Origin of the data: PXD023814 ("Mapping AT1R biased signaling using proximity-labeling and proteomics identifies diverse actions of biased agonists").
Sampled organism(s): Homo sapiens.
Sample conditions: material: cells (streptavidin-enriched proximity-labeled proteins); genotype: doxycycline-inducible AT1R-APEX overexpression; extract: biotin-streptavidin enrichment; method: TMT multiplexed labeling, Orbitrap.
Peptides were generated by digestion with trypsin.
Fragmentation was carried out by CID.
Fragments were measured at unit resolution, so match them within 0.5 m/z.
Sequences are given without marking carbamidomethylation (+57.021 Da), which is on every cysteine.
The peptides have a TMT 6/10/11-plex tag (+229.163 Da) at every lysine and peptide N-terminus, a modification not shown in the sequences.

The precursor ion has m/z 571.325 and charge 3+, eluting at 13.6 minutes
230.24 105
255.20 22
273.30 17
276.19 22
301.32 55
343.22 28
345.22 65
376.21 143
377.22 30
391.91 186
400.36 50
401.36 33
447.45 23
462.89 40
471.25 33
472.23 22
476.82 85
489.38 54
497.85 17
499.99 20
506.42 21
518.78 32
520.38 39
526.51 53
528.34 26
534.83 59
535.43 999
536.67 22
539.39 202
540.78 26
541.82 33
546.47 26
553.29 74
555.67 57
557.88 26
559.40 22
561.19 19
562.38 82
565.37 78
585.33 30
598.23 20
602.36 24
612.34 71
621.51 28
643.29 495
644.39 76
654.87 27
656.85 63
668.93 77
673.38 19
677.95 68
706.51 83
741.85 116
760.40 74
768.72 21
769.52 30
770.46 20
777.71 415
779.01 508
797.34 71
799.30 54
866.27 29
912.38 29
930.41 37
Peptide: AVAGDASESALLK + a sodium ion in place of a proton (+21.982 Da) (site open) (90%)
Protein's organism: Homo sapiens | Neutral mass: 1710.953 Da
Peak annotations: 376.21: y1 | 489.38: y2 | 602.36: y3 | 673.38: y4 | 760.40: y5 | 535.43: y8++ | 656.85: y11++ | 706.51: y12++ | 400.36: b2 | 528.34: b4 | 643.29: b5 | 476.82: b8++ | 377.22: y1 isotope | 644.39: b5 isotope